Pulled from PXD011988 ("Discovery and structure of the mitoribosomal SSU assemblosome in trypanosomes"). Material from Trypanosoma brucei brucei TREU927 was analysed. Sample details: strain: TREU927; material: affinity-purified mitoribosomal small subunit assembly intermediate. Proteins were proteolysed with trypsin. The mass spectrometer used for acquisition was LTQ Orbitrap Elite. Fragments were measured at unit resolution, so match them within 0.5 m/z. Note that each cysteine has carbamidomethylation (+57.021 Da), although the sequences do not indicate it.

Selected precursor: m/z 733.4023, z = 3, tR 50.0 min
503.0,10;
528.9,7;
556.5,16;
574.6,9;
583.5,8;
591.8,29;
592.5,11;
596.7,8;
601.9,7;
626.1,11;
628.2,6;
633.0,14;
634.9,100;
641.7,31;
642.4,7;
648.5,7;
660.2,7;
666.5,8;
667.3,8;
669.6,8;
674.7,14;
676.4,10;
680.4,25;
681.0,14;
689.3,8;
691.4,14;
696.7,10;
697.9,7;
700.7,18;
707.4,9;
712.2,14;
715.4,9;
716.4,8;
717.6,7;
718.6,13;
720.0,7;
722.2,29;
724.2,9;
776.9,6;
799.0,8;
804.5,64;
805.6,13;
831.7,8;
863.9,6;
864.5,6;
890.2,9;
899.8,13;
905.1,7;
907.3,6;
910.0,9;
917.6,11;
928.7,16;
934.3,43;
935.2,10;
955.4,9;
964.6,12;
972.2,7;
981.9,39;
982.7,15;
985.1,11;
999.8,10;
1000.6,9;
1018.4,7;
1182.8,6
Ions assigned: 556.5 b10++, 591.8 b11++, 641.7 b12++, 700.7 y19+++, 707.4 y6+, 804.5 y7+, 805.6 y7+ iso1, 917.6 y8+, 981.9 y18++, 1182.8 b11+
Peptide matches:
1. VHGFNAPFQLAVLPPHLQGR [fairly high]
Elemental formula: C103H156N30O24
Calculated monoisotopic mass: 2197.1909 Da
Mass error: -2.6 ppm
From protein: Protein phosphatase (Tb03.30P12.1240, Q57Z96)
Protein positions: 203-222
Neutral mass: 2197.185 Da